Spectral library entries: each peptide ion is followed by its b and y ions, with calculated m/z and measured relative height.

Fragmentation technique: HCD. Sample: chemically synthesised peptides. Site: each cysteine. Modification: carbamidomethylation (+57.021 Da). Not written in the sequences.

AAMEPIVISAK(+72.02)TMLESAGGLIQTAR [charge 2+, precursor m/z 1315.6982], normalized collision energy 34
143.081 7 b2
175.119 34 y1
246.156 12 y2
274.122 27 b3
347.204 21 y3
403.165 29 b4
475.262 28 y4
500.217 17 b5
588.346 24 y5
613.301 24 b6
701.430 6 y6
712.370 24 b7
758.452 18 y7
815.473 56 y8
825.454 8 b8
886.510 35 y9
912.486 3 b9
973.543 86 y10
983.523 3 b10
1102.585 59 y11
1215.669 56 y12
1346.710 52 y13
1447.757 85 y14
1647.873 56 y15
1718.911 41 y16
1805.943 100 y17
1919.027 49 y18

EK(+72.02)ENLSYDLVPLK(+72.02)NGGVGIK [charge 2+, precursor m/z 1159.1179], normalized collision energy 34
147.113 5 y1
317.218 5 y3
330.166 20 b2
416.287 2 y4
459.209 8 b3
473.308 5 y5
530.330 10 y6
573.251 3 b4
644.373 17 y7
686.336 8 b5
773.368 3 b6
844.489 10 y8
957.573 4 y9
1051.458 3 b8
1054.625 100 y10
1153.694 15 y11
1266.778 4 y12
1381.805 10 y13
1544.868 5 y14
1631.900 8 y15

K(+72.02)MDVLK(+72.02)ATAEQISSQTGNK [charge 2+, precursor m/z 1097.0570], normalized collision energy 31
147.113 12 y1
261.156 8 y2
318.177 24 y3
332.164 33 b2
419.225 30 y4
447.191 99 b3
546.259 85 b4
546.270 85 y10^2
551.794 1 b9^2
616.316 8 b10^2
634.315 30 y6
659.343 51 b5
667.831 1 y13^2
721.348 67 y7
824.431 1 y15^2
834.432 22 y8
859.459 34 b6
930.496 19 b7
962.490 24 y9
1031.544 7 b8
1091.533 22 y10
1102.581 6 b9
1162.570 50 y11
1231.624 14 b10
1263.618 61 y12
1334.655 100 y13
1359.682 2 b11
1472.766 1 b12
1534.771 61 y14
1559.799 1 b13
1647.855 31 y15
1746.923 2 y16
1861.950 4 y17
1992.991 1 y18

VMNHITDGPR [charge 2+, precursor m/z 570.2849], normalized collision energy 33
175.119 8 y1
231.116 12 b2
272.172 4 y2
329.193 100 y3
345.159 3 b3
398.209 30 y7^2
444.220 6 y4
455.230 30 y8^2
482.218 16 b4
483.229 3 b9^2
520.751 19 y9^2
545.268 58 y5
595.302 10 b5
658.352 53 y6
795.411 26 y7
811.377 9 b7
868.398 2 b8
909.454 34 y8
1040.494 6 y9

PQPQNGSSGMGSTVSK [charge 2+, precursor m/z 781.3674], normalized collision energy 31
147.113 7 y1
226.119 100 b2
234.145 20 y2
323.171 1 b3
333.213 5 y3
434.261 4 y4
451.230 3 b4
521.293 3 y5
556.256 1 y12^2
565.273 1 b5
578.314 9 y6
620.285 4 y13^2
622.294 1 b6
668.812 77 y14^2
709.355 3 y7
732.841 1 y15^2
766.376 7 y8
796.358 1 b8
853.408 11 y9
940.440 4 y10
984.420 1 b10
997.462 13 y11
1041.442 1 b11
1111.505 22 y12
1128.474 1 b12
1229.521 1 b13
1239.563 3 y13
1328.590 1 b14
1336.616 59 y14
1464.675 1 y15

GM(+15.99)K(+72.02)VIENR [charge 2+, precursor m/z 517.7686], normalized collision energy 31
175.119 26 y1
205.064 33 b2
266.148 1 y4^2
289.162 49 y2
315.682 1 y5^2
405.180 66 b3
415.740 15 y6^2
418.204 48 y3
489.258 13 y7^2
504.249 10 b4
531.289 100 y4
617.333 2 b5
630.357 90 y5
746.375 1 b6
830.473 93 y6
860.418 1 b7

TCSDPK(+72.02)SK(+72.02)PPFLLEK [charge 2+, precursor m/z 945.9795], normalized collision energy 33
147.113 61 y1
276.155 8 y2
389.239 13 y3
502.324 10 y4
714.411 6 y11^2
746.445 12 y6
843.497 100 y7
1043.614 6 y8
1130.646 7 y9
1427.814 6 y11

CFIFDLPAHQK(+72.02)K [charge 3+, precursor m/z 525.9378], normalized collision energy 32
147.113 100 y1
306.677 7 y4^2
342.195 16 y5^2
347.229 23 y2
390.722 88 y6^2
447.264 36 y7^2
475.287 13 y3
504.777 28 y8^2
578.311 81 y9^2
612.346 24 y4
634.854 11 y10^2
683.383 36 y5
780.436 96 y6
893.520 11 y7
1008.547 12 y8
1155.616 7 y9

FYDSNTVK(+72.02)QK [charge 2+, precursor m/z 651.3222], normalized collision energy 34
147.113 8 y1
275.171 16 y2
311.139 19 b2
426.166 12 b3
475.287 73 y3
513.198 2 b4
574.356 20 y4
675.404 21 y5
789.446 17 y6
876.479 40 y7
991.505 100 y8
1154.569 20 y9

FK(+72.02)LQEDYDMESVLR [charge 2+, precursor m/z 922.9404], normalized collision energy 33
175.119 17 y1
288.203 9 y2
348.192 96 b2
387.271 5 y3
461.276 29 b3
474.303 21 y4
589.334 3 b4
603.346 9 y5
718.377 2 b5
734.387 36 y6
833.404 1 b6
849.406 20 y13^2
849.413 20 y7
1012.477 42 y8
1127.504 47 y9
1256.546 63 y10
1384.605 56 y11
1497.689 100 y12

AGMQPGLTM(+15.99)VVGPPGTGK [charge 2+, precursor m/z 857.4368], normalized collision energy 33
147.113 17 y1
204.134 10 y2
260.106 43 b3
305.182 6 y3
388.165 9 b4
459.256 19 y5
556.309 68 y6
613.330 100 y7
663.858 73 y14^2
712.399 42 y8
727.887 5 y15^2
811.467 22 y9
958.503 14 y10
1059.550 21 y11
1101.543 5 b11
1158.565 17 b12
1229.656 13 y13
1326.709 65 y14